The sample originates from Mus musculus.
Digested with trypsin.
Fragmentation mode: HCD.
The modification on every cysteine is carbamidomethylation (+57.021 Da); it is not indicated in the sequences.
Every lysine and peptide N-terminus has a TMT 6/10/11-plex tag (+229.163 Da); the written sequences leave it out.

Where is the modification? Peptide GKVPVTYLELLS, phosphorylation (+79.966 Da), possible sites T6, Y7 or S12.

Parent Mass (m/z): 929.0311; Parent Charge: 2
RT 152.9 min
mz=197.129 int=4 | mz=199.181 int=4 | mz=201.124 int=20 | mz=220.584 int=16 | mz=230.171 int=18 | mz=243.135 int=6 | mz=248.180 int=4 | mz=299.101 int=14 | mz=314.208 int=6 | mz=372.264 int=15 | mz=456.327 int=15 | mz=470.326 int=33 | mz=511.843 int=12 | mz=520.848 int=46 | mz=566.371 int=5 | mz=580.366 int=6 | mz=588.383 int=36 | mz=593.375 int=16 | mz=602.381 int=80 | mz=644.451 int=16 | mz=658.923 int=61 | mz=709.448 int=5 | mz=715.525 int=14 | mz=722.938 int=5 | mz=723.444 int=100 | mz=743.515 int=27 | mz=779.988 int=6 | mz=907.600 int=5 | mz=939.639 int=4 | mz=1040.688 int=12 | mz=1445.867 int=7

When tested against b7++ at 602.381, b8++ at 658.923 and b9++ at 723.444, the placement at S12 holds and the placement at Y7 does not. Modification at S12 explains b7++ at 602.381, b8++ at 658.923 and b9++ at 723.444; modification at T6 does not. Answer: S12 (GKVPVTYLELLS(+79.97)).

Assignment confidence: 99%
Labelled peaks: 197.129 internal VP, 201.124 y2-H3PO4, 230.171 whole tag, 243.135 internal LE, 299.101 y2, 314.208 y3-H3PO4, 511.843 b6-H2O++, 520.848 b6++, 593.375 b7-H2O++, 602.381 b7++, 644.451 b2, 658.923 b8++, 715.525 a3, 723.444 b9++, 743.515 b3, 779.988 b10++, 939.639 b5, 1040.688 b6, 1445.867 b9